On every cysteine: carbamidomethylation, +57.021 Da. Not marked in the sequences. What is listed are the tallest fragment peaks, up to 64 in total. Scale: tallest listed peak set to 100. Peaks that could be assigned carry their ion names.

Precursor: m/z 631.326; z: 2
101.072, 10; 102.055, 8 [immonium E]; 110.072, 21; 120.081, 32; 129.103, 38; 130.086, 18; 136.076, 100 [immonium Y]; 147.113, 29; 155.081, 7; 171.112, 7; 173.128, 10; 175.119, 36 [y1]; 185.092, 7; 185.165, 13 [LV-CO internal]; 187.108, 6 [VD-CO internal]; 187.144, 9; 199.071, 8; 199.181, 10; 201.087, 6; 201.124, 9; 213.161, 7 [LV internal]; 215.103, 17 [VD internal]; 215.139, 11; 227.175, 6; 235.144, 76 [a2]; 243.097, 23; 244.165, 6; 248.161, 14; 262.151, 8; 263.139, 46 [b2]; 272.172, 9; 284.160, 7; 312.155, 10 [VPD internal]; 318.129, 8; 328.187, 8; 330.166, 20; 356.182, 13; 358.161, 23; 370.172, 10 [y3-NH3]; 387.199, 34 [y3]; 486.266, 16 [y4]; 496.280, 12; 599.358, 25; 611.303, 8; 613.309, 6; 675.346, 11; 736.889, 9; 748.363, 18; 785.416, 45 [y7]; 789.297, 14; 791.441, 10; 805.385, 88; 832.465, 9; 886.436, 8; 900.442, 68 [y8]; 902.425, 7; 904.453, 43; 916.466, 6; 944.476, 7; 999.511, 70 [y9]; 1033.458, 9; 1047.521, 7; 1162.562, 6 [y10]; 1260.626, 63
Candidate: VYVDGELVPDR
Match probability: 99%
Modifications: none
Backbone bonds with an ion: 7 of 10
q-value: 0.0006
Taxon: Trypanosoma brucei
Measured neutral mass: 1260.637 Da
Residues whose order the peaks leave open: G5-L7, P9-D10

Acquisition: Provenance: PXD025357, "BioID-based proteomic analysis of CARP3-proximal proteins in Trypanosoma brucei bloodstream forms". The material is from Trypanosoma brucei. Peptides were produced with trypsin as the protease. The measurements were made on Q Exactive. These are deconvoluted peaks, so an ion of higher charge, the precursor included, can appear at its 1+ m/z.